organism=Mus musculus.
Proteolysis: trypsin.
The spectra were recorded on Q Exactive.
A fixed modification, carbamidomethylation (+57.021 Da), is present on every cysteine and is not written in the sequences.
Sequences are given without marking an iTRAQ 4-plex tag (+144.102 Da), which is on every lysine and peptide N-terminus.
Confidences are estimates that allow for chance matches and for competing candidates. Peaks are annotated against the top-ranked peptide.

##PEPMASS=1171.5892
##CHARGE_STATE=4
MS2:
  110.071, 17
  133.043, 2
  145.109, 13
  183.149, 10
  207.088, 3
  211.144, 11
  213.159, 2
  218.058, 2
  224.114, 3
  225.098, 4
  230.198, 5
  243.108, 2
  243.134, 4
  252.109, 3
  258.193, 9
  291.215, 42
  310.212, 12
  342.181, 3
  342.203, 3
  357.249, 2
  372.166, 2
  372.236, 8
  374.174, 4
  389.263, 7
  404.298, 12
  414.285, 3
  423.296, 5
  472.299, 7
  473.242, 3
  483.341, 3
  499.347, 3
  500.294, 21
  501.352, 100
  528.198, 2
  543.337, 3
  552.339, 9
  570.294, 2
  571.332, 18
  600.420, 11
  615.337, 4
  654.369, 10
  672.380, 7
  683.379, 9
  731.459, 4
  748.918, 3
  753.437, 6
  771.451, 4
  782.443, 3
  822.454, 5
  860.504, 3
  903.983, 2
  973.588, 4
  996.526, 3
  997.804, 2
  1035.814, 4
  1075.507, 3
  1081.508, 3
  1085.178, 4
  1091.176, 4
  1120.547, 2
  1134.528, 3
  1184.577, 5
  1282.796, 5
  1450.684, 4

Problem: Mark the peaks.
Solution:
* 291.22 = y1
* 404.30 = y2
* 501.35 = y3
* 600.42 = y4
* 731.46 = y5
* 860.50 = y6
* 973.59 = y7
* 1282.80 = y10
* 258.19 = b1
* 372.24 = b2
* 500.29 = b3
* 571.33 = b4
* 672.38 = b5
* 771.45 = b6
* 615.34 = b10++
* 748.92 = b13++
* 822.45 = b14++
* 903.98 = b15++
* 996.53 = b17++
* 1184.58 = b20++
* 1134.53 = b29+++
* 483.34 = y3-H2O
* 654.37 = b5-H2O
* 753.44 = b6-H2O
* 230.20 = a1
* 472.30 = a3
* 543.34 = a4
* 183.15 = int(PI-CO)
* 207.09 = int(HS-H2O)
* 211.14 = int(PI)
* 213.16 = int(IV)
* 218.06 = int(CG)
* 224.11 = int(NH-CO)
* 225.10 = int(HS)
* 243.11 = int(NQ)
* 243.13 = int(EI)
* 252.11 = int(NH)
* 310.21 = int(PIV)
* 342.20 = int(VLE)
* 372.17 = int(HSF)
* 374.17 = int(LEM)
* 423.30 = int(PIVL)
* 473.24 = int(VLEM)
* 552.34 = int(PIVLE)
* 683.38 = int(PIVLEM)
* 110.07 = immonium H
* 133.04 = immonium C(cam)
* 145.11 = tag ion

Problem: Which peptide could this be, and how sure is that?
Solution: LNQATVTSNRPGLFYGQCSEICGSNHSFMPIVLEMVPLK (99%)

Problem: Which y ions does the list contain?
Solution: y1, y2, y3, y4, y5, y6, y7 and y10.

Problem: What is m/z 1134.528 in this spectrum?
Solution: m/z 1134.528, ion b29+++, the first 29 residues (LNQATVTSNRPGLFYGQCSEICGSNHSFM), charge 3+.

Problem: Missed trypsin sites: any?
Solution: No, none.